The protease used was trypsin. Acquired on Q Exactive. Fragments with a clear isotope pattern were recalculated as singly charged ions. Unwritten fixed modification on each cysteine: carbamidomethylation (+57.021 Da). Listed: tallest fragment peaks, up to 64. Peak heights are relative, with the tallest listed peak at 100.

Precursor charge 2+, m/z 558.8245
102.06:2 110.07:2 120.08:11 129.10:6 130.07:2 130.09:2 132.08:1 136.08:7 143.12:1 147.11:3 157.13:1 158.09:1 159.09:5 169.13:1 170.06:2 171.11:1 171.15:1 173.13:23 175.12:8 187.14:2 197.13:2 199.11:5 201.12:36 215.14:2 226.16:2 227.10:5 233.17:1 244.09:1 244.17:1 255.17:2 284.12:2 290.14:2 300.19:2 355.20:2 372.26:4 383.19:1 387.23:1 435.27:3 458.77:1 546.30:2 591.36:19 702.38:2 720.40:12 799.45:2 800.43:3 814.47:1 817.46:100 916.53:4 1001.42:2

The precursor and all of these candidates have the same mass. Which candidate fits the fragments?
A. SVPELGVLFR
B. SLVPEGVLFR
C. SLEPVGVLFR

The answer is SLVPEGVLFR, option B.

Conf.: 99%
Fragment assignments: 175.12 (y(1)) | 435.27 (y(3)) | 591.36 (y(5)) | 720.40 (y(6)) | 817.46 (y(7)) | 916.53 (y(8)) | 458.77 (y(8)++) | 201.12 (b(2)) | 300.19 (b(3)) | 158.09 (y(1)-NH3) | 799.45 (y(7)-H2O) | 800.43 (y(7)-NH3) | 173.13 (a(2)) | 169.13 (int VP-CO) | 197.13 (int VP) | 199.11 (int PE-CO) | 227.10 (int PE) | 284.12 (int PEG) | 383.19 (int VPEG) | 102.06 (immonium E) | 120.08 (immonium F)